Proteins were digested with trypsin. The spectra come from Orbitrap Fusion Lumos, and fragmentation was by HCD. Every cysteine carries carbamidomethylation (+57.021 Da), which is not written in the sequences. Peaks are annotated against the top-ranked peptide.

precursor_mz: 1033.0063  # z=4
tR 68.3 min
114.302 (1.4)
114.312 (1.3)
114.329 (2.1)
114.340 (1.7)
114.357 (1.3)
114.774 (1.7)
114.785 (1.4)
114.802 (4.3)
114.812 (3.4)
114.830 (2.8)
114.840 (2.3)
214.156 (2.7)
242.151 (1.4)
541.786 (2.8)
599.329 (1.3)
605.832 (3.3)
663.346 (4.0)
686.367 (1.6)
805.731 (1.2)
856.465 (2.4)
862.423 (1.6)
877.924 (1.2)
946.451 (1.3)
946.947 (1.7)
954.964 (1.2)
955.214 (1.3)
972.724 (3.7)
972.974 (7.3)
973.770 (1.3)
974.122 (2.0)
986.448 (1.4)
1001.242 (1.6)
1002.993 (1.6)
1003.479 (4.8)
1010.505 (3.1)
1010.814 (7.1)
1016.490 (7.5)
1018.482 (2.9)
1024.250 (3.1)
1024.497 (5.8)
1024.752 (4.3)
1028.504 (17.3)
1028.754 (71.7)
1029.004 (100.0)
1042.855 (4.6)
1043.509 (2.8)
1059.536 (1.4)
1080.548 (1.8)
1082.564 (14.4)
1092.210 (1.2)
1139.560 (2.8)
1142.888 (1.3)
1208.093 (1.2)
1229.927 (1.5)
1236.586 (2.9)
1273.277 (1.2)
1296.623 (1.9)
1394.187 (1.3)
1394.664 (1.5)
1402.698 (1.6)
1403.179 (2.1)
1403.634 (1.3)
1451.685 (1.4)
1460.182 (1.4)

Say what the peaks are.
ion	m/z
y5+	599.33
y6+ +S	686.37
y8+ +GL	856.47
y10+ +PE	1082.56
y10++	541.79
y11++ +K	605.83
y12++ +D	663.35
y16++	877.92
y17++ +H	946.45
y18++ +I	1002.99
y19++ +I	1059.54
y20++ +C	1139.56
y21++ +H	1208.09
y21+++	805.73
y22++ +G	1236.59
y23+++ +L	862.42
y27+++	1010.51
y28+++ +P	1042.86
y29+++ +L	1080.55
y32+++ +CCK	1229.93
y33++++ +E	954.96
y34+++ +A	1296.62
y34++++	972.72
b2+ +QI	242.15
b8+	1003.48
b25++	1460.18
b26+++ +K	1016.49
b8-NH3+	986.45
b25-NH3++	1451.69
a2+	214.16
parent-H2O++++	1028.50
parent-NH3++++	1028.75
y17++ M+1	946.95
y33++++ M+1	955.21
y34++++ M+1	972.97
parent-NH3++++ M+1	1029.00

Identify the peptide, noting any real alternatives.
1. QIAECCKLPTTLELGHCIIHAENDDKPEGLSPNVNR - 99%